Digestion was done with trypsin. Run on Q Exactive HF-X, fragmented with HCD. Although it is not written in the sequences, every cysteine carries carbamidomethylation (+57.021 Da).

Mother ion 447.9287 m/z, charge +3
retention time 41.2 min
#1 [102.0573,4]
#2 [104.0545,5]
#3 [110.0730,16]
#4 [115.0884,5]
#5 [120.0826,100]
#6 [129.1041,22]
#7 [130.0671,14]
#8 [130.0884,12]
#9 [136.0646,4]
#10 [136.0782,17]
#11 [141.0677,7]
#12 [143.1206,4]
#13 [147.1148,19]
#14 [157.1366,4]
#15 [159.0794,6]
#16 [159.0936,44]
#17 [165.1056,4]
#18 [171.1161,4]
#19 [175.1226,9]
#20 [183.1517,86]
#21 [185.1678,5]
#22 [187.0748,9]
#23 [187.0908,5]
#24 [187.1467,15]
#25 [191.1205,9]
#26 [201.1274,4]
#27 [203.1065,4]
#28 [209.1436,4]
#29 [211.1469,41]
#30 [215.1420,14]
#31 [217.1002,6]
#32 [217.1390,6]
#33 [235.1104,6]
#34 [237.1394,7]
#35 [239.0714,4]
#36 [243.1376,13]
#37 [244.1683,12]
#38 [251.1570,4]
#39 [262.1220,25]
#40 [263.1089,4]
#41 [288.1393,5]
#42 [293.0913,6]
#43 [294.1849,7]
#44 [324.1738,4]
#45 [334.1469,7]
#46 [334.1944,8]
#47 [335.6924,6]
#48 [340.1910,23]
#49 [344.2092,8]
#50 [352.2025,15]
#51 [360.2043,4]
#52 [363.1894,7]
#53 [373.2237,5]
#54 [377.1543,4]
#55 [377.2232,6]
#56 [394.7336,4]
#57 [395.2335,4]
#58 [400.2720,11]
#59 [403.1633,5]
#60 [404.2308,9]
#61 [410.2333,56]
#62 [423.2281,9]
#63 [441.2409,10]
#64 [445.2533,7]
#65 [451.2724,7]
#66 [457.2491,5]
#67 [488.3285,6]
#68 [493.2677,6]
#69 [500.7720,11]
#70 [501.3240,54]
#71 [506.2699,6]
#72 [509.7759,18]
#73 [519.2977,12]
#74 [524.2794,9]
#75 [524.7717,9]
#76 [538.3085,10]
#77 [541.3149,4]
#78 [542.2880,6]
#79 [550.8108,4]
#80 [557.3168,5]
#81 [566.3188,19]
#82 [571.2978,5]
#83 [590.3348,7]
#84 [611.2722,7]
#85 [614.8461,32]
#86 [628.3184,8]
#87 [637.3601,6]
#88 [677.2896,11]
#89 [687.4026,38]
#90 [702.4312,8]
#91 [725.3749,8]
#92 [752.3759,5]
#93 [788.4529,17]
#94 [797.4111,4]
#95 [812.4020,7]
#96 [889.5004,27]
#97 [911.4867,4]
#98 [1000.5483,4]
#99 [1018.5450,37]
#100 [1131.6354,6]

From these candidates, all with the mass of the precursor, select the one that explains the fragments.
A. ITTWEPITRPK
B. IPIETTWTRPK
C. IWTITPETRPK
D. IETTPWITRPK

Option B.

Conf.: 99%
Matched peaks:
immonium E 102.0573
y1-H2O 129.1041
y1-NH3 130.0884
y1 147.1148
immonium W 159.0936
a2 183.1517
internal-TT 203.1065
b2 211.1469
internal-IE-CO 215.1420
internal-IE 243.1376
y2 244.1683
internal-TW 288.1393
y5-NH3^2 335.6924
internal-PIE 340.1910
y5^2 344.2092
y6^2 394.7336
y3 400.2720
y10^3 410.2333
internal-PIET 441.2409
y7^2 445.2533
y8-H2O^2 500.7720
y4 501.3240
y8^2 509.7759
internal-PIETT 542.2880
y9-H2O^2 557.3168
y9^2 566.3188
y10^2 614.8461
b6-H2O 637.3601
y5 687.4026
y6 788.4529
y7 889.5004
y8 1018.5450
y9 1131.6354